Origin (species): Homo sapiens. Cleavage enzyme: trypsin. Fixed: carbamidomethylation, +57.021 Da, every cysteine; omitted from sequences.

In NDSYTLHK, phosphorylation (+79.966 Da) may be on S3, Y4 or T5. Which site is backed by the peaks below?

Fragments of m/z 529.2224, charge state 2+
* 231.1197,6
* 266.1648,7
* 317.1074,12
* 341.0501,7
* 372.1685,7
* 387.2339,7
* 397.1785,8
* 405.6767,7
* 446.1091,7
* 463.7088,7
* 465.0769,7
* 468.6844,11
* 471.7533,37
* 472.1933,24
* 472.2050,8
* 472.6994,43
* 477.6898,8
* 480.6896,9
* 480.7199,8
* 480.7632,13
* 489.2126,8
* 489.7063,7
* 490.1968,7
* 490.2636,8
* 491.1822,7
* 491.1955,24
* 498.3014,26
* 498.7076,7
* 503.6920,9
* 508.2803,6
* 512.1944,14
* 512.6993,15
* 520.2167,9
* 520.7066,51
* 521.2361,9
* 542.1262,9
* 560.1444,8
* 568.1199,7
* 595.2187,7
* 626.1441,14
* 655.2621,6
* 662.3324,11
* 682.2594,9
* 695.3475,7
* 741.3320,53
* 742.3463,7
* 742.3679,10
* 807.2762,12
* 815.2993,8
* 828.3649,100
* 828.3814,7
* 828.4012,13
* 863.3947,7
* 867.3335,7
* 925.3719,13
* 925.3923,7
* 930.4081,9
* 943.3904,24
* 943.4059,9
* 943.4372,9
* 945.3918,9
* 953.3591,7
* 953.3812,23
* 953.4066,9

Localized to Y4: NDSY(ph)TLHK. With the modification on Y4 there is a fit to b3 at 317.1074 and y5 at 741.3320; with it on S3 there is not. Fits Y4, not T5: y4 at 498.3014 and b4 at 560.1444.

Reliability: 0.99
Ions assigned:
498.30  y4
741.33  y5
828.36  y6
943.39  y7
472.21  y7(2+)
317.11  b3
560.14  b4
405.68  y6-H2O(2+)
925.37  y7-H2O
542.13  b4-H2O
520.22  precursor-H2O(2+)
520.71  precursor-NH3(2+)